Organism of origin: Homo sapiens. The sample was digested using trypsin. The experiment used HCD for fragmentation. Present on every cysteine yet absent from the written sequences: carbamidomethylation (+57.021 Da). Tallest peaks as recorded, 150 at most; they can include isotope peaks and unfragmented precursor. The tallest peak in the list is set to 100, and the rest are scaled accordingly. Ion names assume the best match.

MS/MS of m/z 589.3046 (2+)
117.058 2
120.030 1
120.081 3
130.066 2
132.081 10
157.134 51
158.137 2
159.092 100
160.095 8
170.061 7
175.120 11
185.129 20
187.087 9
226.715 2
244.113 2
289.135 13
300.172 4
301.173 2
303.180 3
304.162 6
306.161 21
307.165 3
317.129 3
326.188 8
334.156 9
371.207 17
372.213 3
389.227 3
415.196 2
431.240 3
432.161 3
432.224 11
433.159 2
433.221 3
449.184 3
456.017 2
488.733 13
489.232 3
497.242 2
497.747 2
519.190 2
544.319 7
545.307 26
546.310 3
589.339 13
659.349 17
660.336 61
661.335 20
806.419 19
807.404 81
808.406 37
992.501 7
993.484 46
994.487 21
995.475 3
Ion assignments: imm(F) at 120.08 | a2 at 157.13 | a2 isotope at 158.14 | imm(W) at 159.09 | imm(W) isotope at 160.10 | y1 at 175.12 | b2 at 185.13 | internal LW at 300.17 | internal LW isotope at 301.17 | y2 at 304.16 | internal WF-CO at 306.16 | internal WF-CO isotope at 307.17 | internal WF at 334.16 | b3 at 371.21 | b3 isotope at 372.21 | y3-NH3 at 415.20 | y3 at 432.22 | internal WFD at 449.18 | y7-NH3 2+ at 488.73 | y7-NH3 2+ isotope at 489.23 | y7 2+ at 497.24 | y7 2+ isotope at 497.75 | y4 at 545.31 | y4 isotope at 546.31 | y5 at 660.34 | y5 isotope at 661.34 | y6 at 807.40 | y6 isotope at 808.41 | y7 at 993.48 | y7 isotope at 994.49
First choice: ALWFDLQQ[Deamidated]R (confidence 75%); ALWFDLQ[Deamidated]QR (confidence 25%)
Same sequence; the site is what is uncertain.
Protein's organism: Homo sapiens